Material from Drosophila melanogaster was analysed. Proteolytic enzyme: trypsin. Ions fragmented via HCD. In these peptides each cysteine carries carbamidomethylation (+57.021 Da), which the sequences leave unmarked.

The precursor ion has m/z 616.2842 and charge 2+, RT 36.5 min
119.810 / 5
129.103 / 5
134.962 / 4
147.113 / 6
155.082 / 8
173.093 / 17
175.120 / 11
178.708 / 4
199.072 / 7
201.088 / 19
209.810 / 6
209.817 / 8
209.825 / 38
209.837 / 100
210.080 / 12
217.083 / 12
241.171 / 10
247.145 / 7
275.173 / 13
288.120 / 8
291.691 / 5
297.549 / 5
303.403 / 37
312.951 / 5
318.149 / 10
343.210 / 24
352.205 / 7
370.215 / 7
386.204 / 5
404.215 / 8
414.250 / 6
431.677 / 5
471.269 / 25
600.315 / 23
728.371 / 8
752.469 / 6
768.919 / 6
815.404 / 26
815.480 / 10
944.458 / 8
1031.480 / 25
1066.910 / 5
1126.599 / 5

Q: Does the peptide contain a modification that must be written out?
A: Modifications to report: none.

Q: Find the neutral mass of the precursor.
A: The neutral mass is 1230.554 Da, from (m/z − 1.00728) × 2.

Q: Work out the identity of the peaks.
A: y(1) 175.120 | y(3) 343.210 | y(4) 414.250 | y(5) 471.269 | y(6) 600.315 | y(7) 728.371 | y(8) 815.404 | y(10) 1031.480 | b(2) 201.088 | b(3) 288.120 | a(2) 173.093

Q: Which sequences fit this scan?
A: AESESQEGAPAR
Confidence: 99%

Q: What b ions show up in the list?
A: b2 and b3.

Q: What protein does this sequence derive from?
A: IP11341p (Dmel\CG5611, Q9VB17), residues 30 to 41.